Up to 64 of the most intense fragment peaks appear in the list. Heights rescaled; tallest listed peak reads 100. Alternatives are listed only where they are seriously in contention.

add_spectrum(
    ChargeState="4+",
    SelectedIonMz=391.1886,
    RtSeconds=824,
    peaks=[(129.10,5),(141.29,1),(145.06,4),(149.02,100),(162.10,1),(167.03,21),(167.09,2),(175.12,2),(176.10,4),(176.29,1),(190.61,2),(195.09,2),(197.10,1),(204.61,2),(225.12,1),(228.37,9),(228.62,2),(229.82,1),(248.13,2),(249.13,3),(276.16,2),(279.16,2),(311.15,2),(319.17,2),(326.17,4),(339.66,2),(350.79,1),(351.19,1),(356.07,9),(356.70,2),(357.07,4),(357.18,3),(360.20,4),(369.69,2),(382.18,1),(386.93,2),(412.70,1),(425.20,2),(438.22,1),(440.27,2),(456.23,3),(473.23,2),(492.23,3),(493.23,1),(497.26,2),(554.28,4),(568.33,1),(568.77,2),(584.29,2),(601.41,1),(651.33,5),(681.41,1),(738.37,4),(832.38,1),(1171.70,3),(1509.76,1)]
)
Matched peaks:
m/z 167.09: b3-H2O²⁺
m/z 175.12: y1
m/z 176.10: b3²⁺
m/z 197.10: b2-NH3
m/z 204.61: b4²⁺
m/z 248.13: b5²⁺
m/z 249.13: y4²⁺
m/z 311.15: b7-H2O²⁺
m/z 326.17: y6²⁺
m/z 339.66: b8-H2O²⁺
m/z 351.19: b3
m/z 360.20: y3
m/z 369.69: y7²⁺
m/z 386.93: prec-NH3⁴⁺
m/z 412.70: b9²⁺
m/z 425.20: y8-NH3²⁺
m/z 438.22: internal-RHGS
m/z 497.26: y4
m/z 554.28: y5
m/z 568.77: y12-H2O²⁺
m/z 651.33: y6
m/z 738.37: y7
Best hit: GRHGSGSGQSPGHGQR
Estimated probability: 99%
Chemical formula: C60H96N28O22; Error: -0.1 ppm; Explained intensity: 22%; Backbone bonds with an ion: 9 of 15; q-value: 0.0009; Protein match: Hornerin (HRNR, Q86YZ3); Observed mass: 1560.725 Da; Residues whose order the peaks leave open: G1-H3, G6-Q9, G14-Q15

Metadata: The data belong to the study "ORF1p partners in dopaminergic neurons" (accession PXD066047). The study covers Homo sapiens and Mus musculus. Recorded for this sample: material: differentiated dopaminergic neurons. Protease used: trypsin. Spectra from Orbitrap Exploris 480, fragmentation method HCD.